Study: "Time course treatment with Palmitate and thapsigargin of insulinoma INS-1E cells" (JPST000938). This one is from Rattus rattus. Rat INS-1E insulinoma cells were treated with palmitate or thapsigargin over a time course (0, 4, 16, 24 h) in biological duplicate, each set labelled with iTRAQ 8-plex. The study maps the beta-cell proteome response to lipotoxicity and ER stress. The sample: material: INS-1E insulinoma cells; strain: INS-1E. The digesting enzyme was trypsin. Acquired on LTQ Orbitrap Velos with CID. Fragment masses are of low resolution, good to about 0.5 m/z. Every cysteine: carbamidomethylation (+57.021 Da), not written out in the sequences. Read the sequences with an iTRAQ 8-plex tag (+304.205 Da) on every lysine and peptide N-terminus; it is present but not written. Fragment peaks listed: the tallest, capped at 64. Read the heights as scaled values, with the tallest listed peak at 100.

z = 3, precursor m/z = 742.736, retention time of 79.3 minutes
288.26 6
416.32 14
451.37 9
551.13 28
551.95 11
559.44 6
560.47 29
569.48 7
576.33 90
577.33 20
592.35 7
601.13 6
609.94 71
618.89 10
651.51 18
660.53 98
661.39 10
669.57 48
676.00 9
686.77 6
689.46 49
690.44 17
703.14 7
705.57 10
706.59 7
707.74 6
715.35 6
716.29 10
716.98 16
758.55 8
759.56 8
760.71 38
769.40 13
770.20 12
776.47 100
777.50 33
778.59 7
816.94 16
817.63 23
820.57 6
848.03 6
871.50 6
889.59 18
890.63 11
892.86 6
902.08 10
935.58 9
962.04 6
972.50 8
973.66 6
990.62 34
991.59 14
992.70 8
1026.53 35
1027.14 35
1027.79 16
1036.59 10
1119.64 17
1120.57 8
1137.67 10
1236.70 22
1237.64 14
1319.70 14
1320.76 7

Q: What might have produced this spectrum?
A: SSLLDDTTVTLSLCQLR, probability 99%

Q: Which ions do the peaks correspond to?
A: 288.26 is y2; 416.32 is y3; 451.37 is a2; 560.47 is b8-H2O^2+; 569.48 is b8^2+; 576.33 is y4; 577.33 is y4 isotope; 592.35 is b3; 609.94 is b9-H2O^2+; 618.89 is b9^2+; 660.53 is b10-H2O^2+; 669.57 is b10^2+; 689.46 is y5; 690.44 is y5 isotope; 705.57 is b4; 716.98 is b11-H2O^2+; 758.55 is y6-H2O; 760.71 is b12-H2O^2+; 769.40 is b12^2+; 776.47 is y6; 777.50 is y6 isotope; 816.94 is b13-H2O^2+; 820.57 is b5; 871.50 is y7-H2O; 889.59 is y7; 890.63 is y7 isotope; 935.58 is b6; 990.62 is y8; 991.59 is y8 isotope; 1026.53 is b16^2+; 1036.59 is b7; 1119.64 is b8-H2O; 1120.57 is b8-H2O isotope; 1137.67 is b8; 1236.70 is b9; 1237.64 is b9 isotope

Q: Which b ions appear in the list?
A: b3, b4, b5, b6, b7, b8, b9, b10, b12 and b16.

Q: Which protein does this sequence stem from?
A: TBC1 domain containing kinase (Tbck, A0ABK0M685, Rattus norvegicus), residues 373 to 389.